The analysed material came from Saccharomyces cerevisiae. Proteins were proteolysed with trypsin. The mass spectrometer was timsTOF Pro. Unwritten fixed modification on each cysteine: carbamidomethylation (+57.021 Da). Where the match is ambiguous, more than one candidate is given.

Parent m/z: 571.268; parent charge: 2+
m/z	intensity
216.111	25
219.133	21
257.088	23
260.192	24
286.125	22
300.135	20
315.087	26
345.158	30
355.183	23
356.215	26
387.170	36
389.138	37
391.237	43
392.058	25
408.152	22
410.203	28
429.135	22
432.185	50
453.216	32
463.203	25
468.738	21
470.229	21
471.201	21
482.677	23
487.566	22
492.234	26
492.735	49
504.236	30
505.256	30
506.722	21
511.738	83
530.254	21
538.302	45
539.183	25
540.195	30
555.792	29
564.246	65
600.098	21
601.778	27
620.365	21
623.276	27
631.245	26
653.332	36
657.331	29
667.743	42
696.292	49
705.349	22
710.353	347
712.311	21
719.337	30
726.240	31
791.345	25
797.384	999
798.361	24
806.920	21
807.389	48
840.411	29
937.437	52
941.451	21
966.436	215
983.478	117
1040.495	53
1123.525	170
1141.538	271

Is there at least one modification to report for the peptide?
No, none to report.

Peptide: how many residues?
10 residues.

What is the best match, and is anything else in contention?
TGWSGDFMIK
Probability correct: 0.99
Other contenders: none close

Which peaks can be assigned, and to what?
y2 260.192, b3 345.158, y3 391.237, b4 432.185, b5-H2O 471.201, y8++ 492.234, y9-H2O++ 511.738, y4 538.302, y5 653.332, y6 710.353, y7 797.384, y8-NH3 966.436, y8 983.478, y9 1040.495, parent 1141.538

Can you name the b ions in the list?
b3 and b4.

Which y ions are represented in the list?
y2, y3, y4, y5, y6, y7, y8 and y9.